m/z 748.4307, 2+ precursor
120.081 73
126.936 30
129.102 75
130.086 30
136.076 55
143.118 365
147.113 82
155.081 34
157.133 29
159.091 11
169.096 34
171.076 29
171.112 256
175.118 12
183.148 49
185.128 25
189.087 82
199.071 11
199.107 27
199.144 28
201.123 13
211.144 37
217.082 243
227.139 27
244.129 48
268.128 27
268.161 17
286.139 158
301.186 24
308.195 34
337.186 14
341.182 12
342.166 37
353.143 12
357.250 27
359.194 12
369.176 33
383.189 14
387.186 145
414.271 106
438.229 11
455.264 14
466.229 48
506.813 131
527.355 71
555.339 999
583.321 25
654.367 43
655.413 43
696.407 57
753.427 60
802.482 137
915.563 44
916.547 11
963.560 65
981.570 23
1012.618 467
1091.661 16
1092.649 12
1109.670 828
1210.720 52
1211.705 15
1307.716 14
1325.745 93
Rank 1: GIDTPPIFQLGPIK [secure]
Modifications: none
Calculated mass: 1494.8446 Da
Intensity explained: 88%
Cleavages seen: 11 of 13
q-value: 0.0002
Observed mass: 1494.847 Da
Stretches of unproven order: G1-I2, P12-I13
Peak assignments:
120.081 73 immonium F
126.936 30 none
129.102 75 y1-H2O
130.086 30 y1-NH3
136.076 55 none
143.118 365 a2
147.113 82 y1
155.081 34 internal-GP
157.133 29 none
159.091 11 none
169.096 34 none
171.076 29 none
171.112 256 b2
175.118 12 none
183.148 49 internal-PI-CO
185.128 25 none
189.087 82 internal-DT-CO
199.071 11 internal-DT-H2O
199.107 27 internal-TP
199.144 28 none
201.123 13 none
211.144 37 internal-PI
217.082 243 internal-DT
227.139 27 none
244.129 48 none
268.128 27 b3-H2O
268.161 17 none
286.139 158 b3
301.186 24 none
308.195 34 internal-PPI
337.186 14 none
341.182 12 none
342.166 37 none
353.143 12 none
357.250 27 y3
359.194 12 a4
369.176 33 b4-H2O
383.189 14 none
387.186 145 b4
414.271 106 y4
438.229 11 none
455.264 14 internal-PPIF
466.229 48 b5-H2O
506.813 131 y9^2
527.355 71 y5
555.339 999 y10^2
583.321 25 internal-PPIFQ
654.367 43 y12-H2O^2
655.413 43 y6
696.407 57 internal-PPIFQL
753.427 60 none
802.482 137 y7
915.563 44 y8
916.547 11 none
963.560 65 none
981.570 23 none
1012.618 467 y9
1091.661 16 none
1092.649 12 y10-NH3
1109.670 828 y10
1210.720 52 y11
1211.705 15 none
1307.716 14 none
1325.745 93 y12

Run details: Enzymatic digestion was performed using trypsin. Note that fragmentation was by HCD.